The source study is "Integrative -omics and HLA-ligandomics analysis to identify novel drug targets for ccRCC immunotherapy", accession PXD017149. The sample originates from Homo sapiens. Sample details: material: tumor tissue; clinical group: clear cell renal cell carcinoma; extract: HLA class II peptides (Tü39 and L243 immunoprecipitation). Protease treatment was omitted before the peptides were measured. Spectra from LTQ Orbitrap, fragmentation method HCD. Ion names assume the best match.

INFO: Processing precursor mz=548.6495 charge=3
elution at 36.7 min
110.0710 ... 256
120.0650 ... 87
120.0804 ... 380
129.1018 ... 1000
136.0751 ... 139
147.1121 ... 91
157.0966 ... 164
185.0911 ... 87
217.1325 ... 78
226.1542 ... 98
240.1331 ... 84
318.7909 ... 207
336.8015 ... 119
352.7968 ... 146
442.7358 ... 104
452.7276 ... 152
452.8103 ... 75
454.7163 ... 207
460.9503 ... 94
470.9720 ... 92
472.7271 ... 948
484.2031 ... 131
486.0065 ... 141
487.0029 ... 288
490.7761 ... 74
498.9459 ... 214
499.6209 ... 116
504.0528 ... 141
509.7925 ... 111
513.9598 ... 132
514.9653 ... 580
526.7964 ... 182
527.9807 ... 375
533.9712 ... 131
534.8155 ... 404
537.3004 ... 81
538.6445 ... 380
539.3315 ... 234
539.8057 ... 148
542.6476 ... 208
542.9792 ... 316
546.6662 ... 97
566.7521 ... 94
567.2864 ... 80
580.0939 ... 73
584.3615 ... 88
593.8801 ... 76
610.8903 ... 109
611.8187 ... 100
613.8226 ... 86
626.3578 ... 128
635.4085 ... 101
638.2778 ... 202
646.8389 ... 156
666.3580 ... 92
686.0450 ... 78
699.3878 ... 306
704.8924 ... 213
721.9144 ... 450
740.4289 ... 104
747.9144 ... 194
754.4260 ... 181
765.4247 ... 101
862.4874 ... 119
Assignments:
| m/z | ion |
|---|---|
| 120.0650 | y1 +T |
| 626.3578 | y6 |
| 539.3315 | y10++ |
| 185.0911 | b2 +SP |
| 567.2864 | b5 +PRE |
| 666.3580 | b6 +V |
| 765.4247 | b7 +V |
| 862.4874 | b8 +P |
| 509.7925 | b9++ +R |
| 721.9144 | y13-NH3++ |
| 704.8924 | b13-NH3++ |
| 754.4260 | b14-NH3++ |
| 157.0966 | a2 |
| 542.6476 | parent-H2O+++ |
| 542.9792 | parent-NH3+++ |
First choice: SPPREVVPRPRPGVT, probability 0.99
Calculated monoisotopic mass: 1642.9267 Da; Bond coverage: 7 of 14; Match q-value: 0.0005; Protein: Fibronectin (FN1, P02751)